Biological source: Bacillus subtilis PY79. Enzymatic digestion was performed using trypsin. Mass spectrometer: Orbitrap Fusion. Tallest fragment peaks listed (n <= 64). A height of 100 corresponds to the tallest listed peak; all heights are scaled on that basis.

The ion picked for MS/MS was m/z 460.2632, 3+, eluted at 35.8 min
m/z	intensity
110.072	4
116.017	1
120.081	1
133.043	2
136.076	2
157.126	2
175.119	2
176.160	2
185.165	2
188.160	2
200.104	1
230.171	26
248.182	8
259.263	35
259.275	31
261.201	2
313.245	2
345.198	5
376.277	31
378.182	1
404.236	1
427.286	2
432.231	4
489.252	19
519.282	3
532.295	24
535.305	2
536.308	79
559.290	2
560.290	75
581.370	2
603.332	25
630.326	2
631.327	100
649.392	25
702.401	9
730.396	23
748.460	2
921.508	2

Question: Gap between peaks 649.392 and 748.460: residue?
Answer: That is a gap of 99.068, so it matches valine (V) (residue mass 99.068).

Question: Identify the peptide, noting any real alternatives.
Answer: (tmt)-DSGAAVIC(cam)K(tmt)
Estimated probability: 99%

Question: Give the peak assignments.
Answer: 631.327 -> b5+, 536.308 -> y2+, 560.290 -> b4+, 376.277 -> y1+, 230.171 -> cleaved tag, 649.392 -> y3+, 603.332 -> a5+, 532.295 -> a4+, 730.396 -> b6+, 489.252 -> b3+, 702.401 -> a6+, 345.198 -> b1+, 432.231 -> b2+, 519.282 -> y2-NH3+, 133.043 -> immonium C(cam), 748.460 -> y4+, 404.236 -> a2+, 200.104 -> internal GAA